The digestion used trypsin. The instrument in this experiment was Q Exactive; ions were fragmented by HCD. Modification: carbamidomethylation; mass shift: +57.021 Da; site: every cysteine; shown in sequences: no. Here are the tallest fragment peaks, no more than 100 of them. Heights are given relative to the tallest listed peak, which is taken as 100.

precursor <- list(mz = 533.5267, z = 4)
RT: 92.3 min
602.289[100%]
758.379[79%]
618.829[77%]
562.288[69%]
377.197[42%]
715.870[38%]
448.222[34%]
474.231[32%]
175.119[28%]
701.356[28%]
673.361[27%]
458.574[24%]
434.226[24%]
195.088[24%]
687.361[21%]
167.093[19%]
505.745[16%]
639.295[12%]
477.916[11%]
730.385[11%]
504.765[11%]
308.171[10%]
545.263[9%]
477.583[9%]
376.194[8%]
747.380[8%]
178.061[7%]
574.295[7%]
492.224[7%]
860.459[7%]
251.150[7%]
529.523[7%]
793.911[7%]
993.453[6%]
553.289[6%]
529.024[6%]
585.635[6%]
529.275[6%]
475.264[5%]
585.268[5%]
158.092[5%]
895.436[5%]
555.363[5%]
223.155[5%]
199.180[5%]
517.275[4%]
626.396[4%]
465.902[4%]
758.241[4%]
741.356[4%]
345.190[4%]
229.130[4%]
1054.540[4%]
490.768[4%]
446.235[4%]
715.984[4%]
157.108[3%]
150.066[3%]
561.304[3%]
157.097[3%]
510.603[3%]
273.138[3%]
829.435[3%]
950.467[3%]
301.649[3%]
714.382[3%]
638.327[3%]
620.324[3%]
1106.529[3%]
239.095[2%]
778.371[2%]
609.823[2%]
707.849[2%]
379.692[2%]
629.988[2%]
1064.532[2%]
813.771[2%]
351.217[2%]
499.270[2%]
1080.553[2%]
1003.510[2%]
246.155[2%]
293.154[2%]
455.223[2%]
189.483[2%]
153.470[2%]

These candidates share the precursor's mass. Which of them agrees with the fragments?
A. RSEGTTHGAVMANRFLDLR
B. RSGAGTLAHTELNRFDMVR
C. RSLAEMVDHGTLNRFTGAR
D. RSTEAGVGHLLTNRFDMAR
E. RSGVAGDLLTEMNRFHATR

Option: D; peptide: RSTEAGVGHLLTNRFDMAR. Ion matches (b and y): 2 for A, 3 for B, 3 for C, 33 for D and 2 for E.

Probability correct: 0.99
Peak assignments:
- y1, 175.119
- y2, 246.155
- y3, 377.197
- y4, 492.224
- y5, 639.295
- y7^2, 455.223
- y8^2, 505.745
- y9^2, 562.288
- y10^2, 618.829
- y11^2, 687.361
- y11^3, 458.574
- y12^2, 715.870
- y12^3, 477.583
- y13^3, 510.603
- y14^2, 793.911
- y15^2, 829.435
- y15^3, 553.289
- y17^3, 629.988
- b3, 345.190
- b4, 474.231
- b5, 545.263
- b5^2, 273.138
- b6, 602.289
- b6^2, 301.649
- b7, 701.356
- b8, 758.379
- b8^2, 379.692
- b9, 895.436
- b9^2, 448.222
- b10^2, 504.765
- b11^2, 561.304
- b13^3, 446.235
- b16^3, 585.635
- y1-18, 157.108
- y1-17, 158.092
- y2-17, 229.130
- y6-17, 778.371
- y8-17, 993.453
- y9-17, 1106.529
- y10-18^2, 609.823
- b6-17, 585.268
- b8-17, 741.356
- a5, 517.275
- a6, 574.295
- a7, 673.361
- a8, 730.385
- parent-18^4, 529.024
- parent-17^4, 529.275
- internal-GV, 157.097
- internal-GH-28, 167.093
- internal-GH, 195.088
- internal-HL-28, 223.155
- internal-HL, 251.150
- internal-GHL, 308.171
- y12^3+i, 477.916
- parent-17^4+i, 529.523